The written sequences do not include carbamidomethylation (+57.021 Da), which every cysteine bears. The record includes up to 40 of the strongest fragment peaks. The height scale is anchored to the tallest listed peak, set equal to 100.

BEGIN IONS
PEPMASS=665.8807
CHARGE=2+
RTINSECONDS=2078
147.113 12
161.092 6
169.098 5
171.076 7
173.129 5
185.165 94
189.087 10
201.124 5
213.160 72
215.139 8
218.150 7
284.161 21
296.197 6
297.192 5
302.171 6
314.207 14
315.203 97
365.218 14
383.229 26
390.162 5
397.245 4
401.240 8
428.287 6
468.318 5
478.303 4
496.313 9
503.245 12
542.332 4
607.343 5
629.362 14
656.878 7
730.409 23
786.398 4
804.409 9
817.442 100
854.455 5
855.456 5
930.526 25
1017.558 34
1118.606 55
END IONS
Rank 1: VLTSISTSNIPAK
Est. probability: 0.99
Next best: none found
Mods: none; Explained intensity: 91%; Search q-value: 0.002; Peptide ends: one end was not made by the enzyme; Residues whose order the peaks leave open: V1-L2
Explained peaks: y1 at 147.113, int(TS-CO) at 161.092, int(PA) at 169.098, int(TS-H2O) at 171.076, a2 at 185.165, int(TS) at 189.087, y2-NH3 at 201.124, b2 at 213.160, int(LT) at 215.139, y2 at 218.150, int(LTS-H2O) at 284.161, b3-H2O at 296.197, y3-H2O at 297.192, int(LTS) at 302.171, b3 at 314.207, y3 at 315.203, b4-H2O at 383.229, int(STSN) at 390.162, b4 at 401.240, y4 at 428.287, b5-H2O at 496.313, y5 at 542.332, y12-H2O 2+ at 607.343, y6 at 629.362, precursor-H2O 2+ at 656.878, y7 at 730.409, y8 at 817.442, y9 at 930.526, y10 at 1017.558, y11 at 1118.606

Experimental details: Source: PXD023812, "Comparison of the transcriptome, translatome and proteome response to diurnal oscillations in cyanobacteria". In terms of species, the sample is from Synechocystis sp. PCC 6803 substr. GT-I. Recorded for this sample: strain: PCC 6803 substrain GT-I; material: cells; medium: BG-11; setting: turbidostat photobioreactor, artificial day-night light regime, 7% CO2. For digestion, trypsin was used. The measurements used Q Exactive HF as the mass spectrometer and HCD for fragmentation.